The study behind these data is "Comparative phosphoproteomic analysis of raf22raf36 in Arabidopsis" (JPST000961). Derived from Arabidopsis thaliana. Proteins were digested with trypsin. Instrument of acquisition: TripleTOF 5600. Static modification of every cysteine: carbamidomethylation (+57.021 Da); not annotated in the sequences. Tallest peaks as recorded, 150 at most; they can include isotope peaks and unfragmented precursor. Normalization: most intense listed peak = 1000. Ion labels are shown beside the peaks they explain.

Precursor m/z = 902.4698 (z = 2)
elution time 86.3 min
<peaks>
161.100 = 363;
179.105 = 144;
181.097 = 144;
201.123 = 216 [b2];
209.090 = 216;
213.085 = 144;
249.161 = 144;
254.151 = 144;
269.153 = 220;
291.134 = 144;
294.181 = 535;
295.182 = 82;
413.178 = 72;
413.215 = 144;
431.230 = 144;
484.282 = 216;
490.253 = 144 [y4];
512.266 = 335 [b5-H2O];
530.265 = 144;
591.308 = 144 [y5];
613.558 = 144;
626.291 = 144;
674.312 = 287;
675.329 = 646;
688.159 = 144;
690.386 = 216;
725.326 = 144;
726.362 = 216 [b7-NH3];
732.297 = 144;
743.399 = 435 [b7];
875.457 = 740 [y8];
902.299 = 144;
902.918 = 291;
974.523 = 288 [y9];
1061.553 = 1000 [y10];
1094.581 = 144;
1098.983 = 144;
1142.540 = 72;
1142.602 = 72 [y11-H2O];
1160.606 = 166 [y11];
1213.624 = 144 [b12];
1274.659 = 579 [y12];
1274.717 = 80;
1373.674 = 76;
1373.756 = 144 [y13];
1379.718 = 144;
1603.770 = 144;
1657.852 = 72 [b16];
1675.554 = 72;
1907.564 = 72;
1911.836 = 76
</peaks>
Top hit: SLETVNVSVGQVTEVDK, firm
Mods: none; Formula: C76H130N20O30; Precursor mass error: -0.6 ppm; Bond coverage: 10 of 16; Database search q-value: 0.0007; Termini: one end was not made by the enzyme